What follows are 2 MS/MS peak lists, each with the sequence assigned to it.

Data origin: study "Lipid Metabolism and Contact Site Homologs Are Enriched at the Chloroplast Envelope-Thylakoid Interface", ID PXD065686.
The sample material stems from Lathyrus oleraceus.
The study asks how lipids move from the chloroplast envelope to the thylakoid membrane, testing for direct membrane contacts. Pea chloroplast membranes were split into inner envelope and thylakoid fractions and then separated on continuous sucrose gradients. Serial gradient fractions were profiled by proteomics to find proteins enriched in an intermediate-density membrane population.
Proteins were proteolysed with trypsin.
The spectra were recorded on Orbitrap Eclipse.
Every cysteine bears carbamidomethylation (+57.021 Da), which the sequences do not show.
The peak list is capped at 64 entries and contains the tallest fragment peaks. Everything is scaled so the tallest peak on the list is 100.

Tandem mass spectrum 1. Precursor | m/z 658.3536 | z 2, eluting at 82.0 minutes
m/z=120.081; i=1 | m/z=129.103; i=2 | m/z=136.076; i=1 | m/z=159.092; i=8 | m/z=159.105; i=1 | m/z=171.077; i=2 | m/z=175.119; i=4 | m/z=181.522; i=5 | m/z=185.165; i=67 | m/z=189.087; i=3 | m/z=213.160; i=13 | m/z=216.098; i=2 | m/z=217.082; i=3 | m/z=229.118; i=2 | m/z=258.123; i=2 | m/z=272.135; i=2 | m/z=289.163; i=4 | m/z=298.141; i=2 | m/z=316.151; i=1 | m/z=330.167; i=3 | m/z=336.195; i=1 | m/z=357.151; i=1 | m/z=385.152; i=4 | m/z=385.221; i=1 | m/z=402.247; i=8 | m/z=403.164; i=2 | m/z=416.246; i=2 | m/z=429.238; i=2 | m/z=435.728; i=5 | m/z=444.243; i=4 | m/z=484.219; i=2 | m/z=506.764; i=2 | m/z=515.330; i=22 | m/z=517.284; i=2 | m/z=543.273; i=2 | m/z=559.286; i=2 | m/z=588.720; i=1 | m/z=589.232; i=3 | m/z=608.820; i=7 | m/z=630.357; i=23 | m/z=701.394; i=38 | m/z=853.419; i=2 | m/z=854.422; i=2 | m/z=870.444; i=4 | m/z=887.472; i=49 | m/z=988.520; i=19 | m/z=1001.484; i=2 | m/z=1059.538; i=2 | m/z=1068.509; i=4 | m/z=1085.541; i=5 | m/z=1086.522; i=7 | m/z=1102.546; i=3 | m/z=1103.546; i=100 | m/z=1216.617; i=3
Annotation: 159.092 [imm W] | 175.119 [y1] | 185.165 [a2] | 189.087 [int N(deam)T-CO] | 213.160 [b2] | 217.082 [int N(deam)T] | 229.118 [int IN(deam)] | 258.123 [int WA] | 272.135 [y2-NH3] | 289.163 [y2] | 330.167 [int IN(deam)T] | 385.152 [int N(deam)TW-H2O] | 385.221 [y3-NH3] | 402.247 [y3] | 403.164 [int N(deam)TW] | 429.238 [b4] | 435.728 [y7-NH3(2+)] | 444.243 [y7(2+)] | 515.330 [y4] | 543.273 [y9-H2O(2+)] | 608.820 [y10(2+)] | 630.357 [y5] | 701.394 [y6] | 870.444 [y7-NH3] | 887.472 [y7] | 988.520 [y8] | 1085.541 [y9-H2O] | 1086.522 [y9-NH3] | 1103.546 [y9]
Sequence: VIN(deam)TWADIINR
Confidence: almost certain
Precursor error: -0.4 ppm
Explained intensity: 89%

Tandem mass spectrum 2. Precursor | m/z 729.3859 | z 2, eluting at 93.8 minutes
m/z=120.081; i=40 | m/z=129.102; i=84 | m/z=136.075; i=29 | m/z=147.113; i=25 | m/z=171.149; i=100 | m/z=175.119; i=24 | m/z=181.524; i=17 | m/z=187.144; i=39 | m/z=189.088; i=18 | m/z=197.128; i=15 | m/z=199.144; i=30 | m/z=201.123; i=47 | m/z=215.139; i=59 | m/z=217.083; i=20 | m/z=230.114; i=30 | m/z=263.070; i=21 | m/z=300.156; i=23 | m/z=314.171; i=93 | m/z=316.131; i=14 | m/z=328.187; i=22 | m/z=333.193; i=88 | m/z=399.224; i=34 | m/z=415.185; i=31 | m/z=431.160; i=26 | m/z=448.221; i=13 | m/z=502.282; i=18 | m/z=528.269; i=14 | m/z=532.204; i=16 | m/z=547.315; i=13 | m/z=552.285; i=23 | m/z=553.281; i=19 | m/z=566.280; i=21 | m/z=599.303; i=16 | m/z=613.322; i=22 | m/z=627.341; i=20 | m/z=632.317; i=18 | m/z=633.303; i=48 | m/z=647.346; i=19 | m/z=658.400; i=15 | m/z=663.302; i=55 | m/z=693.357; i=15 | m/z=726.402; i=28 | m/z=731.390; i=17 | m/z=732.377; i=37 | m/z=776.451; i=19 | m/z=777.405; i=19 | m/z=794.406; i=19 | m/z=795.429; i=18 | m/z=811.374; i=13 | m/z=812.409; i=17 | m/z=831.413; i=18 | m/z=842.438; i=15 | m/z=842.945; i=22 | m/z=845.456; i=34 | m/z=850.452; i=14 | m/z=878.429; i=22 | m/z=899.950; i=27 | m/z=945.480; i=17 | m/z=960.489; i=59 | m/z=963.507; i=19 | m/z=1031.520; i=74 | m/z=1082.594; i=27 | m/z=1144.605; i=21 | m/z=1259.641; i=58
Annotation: 129.102 [y1-H2O] | 147.113 [y1] | 171.149 [a2] | 199.144 [b2] | 300.156 [int DLA] | 314.171 [b3] | 328.187 [int VDL] | 333.193 [y2] | 399.224 [int VDLA] | 415.185 [int DLAD] | 448.221 [y3] | 613.322 [b6] | 633.303 [y5] | 726.402 [b7] | 732.377 [y6] | 845.456 [y7] | 960.489 [y8] | 1031.520 [y9] | 1144.605 [y10] | 1259.641 [y11]
Sequence: VVDLADIVANN(deam)WK
Confidence: almost certain
Precursor error: +0.7 ppm
Explained intensity: 48%